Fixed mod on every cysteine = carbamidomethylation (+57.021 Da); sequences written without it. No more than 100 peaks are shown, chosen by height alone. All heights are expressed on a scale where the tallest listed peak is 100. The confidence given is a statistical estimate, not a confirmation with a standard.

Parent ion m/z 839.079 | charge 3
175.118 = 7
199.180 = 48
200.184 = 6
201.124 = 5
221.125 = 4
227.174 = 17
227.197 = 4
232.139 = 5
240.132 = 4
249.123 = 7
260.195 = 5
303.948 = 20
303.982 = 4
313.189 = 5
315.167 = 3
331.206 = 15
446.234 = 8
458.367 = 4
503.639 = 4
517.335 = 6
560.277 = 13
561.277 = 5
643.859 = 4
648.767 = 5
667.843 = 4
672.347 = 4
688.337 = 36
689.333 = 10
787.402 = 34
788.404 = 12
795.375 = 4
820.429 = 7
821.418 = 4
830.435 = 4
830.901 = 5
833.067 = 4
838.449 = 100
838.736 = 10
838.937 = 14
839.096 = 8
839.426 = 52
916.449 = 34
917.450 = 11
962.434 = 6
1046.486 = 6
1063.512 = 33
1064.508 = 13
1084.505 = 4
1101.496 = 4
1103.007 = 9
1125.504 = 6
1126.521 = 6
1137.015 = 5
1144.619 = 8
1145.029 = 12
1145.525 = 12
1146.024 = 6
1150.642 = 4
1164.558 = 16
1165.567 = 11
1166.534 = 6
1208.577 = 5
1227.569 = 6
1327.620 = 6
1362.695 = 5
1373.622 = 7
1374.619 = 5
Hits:
1. IISTEKKDSGEYTFEVQNDVGR	confident
Mods: none | Formula: C108H171N29O40 | Calculated mass: 2514.2238 Da | Share of listed intensity explained: 51% | Cleavages seen: 12 of 21 | Species: Mus musculus | Order not shown by the fragments: S3-E11
Matched peaks:
199.180,a2
688.337,y6
916.449,y8
787.402,y7
1063.512,y9
227.174,b2
1164.558,y10
331.206,y3
560.277,y5
1064.508,y9 iso1
788.404,y7 iso1
1145.525,y20^2 iso1
1145.029,y20^2
1165.567,y10 iso1
917.450,y8 iso1
446.234,y4
249.123,int. TF
175.118,y1
1146.024,y20^2 iso2
1327.620,y11
1046.486,y9-17
200.184,a2 iso1
561.277,y5 iso1
201.124,int. IS
232.139,y2
833.067,p-18^3
1084.505,b19-17^2
221.125,int. TF-28

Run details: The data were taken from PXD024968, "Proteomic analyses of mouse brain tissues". This sample is of Mus musculus origin. The study examines brain proteome changes in a creatine transporter (Slc6a8) knockout mouse model of creatine transporter deficiency and the effect of intranasal dodecyl creatine ester treatment. Label-free proteomics was done on cortex, hippocampus, cerebellum, brain stem and muscle from wild-type, vehicle-treated knockout and treated knockout mice (8 per group). This run set holds vehicle-treated knockout and wild-type mice. For digestion, trypsin was used. Measured on Q Exactive HF (HCD).